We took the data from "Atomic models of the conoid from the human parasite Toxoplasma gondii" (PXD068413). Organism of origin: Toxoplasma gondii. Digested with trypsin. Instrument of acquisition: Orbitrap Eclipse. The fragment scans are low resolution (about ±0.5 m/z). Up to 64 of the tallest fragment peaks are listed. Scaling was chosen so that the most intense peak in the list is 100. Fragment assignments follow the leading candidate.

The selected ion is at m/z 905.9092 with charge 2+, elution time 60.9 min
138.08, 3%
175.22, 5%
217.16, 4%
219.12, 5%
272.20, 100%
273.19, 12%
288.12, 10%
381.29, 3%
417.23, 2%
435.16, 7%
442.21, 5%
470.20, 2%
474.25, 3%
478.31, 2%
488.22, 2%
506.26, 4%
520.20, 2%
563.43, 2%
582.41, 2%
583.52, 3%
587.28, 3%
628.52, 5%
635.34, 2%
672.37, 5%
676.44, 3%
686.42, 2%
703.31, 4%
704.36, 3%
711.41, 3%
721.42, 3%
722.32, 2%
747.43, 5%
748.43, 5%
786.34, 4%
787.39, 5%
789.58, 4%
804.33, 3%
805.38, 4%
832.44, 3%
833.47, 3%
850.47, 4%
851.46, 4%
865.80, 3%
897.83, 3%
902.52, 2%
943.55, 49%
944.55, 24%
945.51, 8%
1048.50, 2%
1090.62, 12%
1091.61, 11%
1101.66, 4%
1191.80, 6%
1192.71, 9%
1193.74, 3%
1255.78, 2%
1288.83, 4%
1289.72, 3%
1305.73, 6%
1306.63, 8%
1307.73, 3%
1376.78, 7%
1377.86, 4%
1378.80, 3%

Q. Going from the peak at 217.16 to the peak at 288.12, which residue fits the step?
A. The residue mass of alanine (A) is 71.04, which matches the gap of 70.96.

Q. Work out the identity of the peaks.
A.
| m/z | ion |
|---|---|
| 175.22 | y1 |
| 217.16 | b2 |
| 272.20 | y2 |
| 288.12 | b3 |
| 417.23 | b4-H2O |
| 435.16 | b4 |
| 474.25 | y4 |
| 478.31 | a5 |
| 488.22 | b5-H2O |
| 506.26 | b5 |
| 703.31 | b7-H2O |
| 721.42 | b7 |
| 747.43 | y6 |
| 850.47 | b8-H2O |
| 851.46 | b8-NH3 |
| 943.55 | y8 |
| 944.55 | y8 13C |
| 1090.62 | y9 |
| 1091.61 | y9 13C |
| 1191.80 | y10 |
| 1305.73 | y11 |
| 1376.78 | y12 |
| 1377.86 | y12 13C |

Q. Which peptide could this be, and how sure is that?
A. SEAM(ox)ANTFPVC(cam)ISDPR
Estimated probability: 0.99
Other possibilities: none close

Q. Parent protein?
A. Protein kinase (TGME49_231070, S8F667), residues 538 to 553.